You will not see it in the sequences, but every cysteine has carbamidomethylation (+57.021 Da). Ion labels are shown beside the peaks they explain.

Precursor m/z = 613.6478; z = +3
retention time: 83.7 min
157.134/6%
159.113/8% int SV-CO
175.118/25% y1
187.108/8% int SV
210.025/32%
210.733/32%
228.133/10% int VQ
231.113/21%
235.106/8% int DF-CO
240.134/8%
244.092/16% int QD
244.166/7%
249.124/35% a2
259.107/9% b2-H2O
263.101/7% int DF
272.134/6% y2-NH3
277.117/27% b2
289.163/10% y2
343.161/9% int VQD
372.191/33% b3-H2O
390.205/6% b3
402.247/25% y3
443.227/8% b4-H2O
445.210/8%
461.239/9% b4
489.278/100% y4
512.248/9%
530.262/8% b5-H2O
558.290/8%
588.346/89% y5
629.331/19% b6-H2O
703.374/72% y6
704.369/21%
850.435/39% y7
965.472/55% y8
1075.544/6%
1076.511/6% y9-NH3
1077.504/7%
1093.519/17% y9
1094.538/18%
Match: EFLASVVQDFDVSLNR (99%)
PTMs: none | Explained intensity: 78% | Cleavages seen: 12 of 15 | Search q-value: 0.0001 | From protein: Collagen alpha-6(VI) chain (COL6A6, A6NMZ7) | Residues: 1021-1036

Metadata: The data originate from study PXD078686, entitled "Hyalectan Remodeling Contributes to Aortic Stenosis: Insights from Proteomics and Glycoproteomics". This sample is of Homo sapiens origin. Sample conditions: material: aortic valve leaflet; extract: 4 M guanidine hydrochloride extract (core matrisome), deglycosylated. Digestion of the proteins employed trypsin. Instrument used: Q Exactive HF. Fragmentation used: HCD.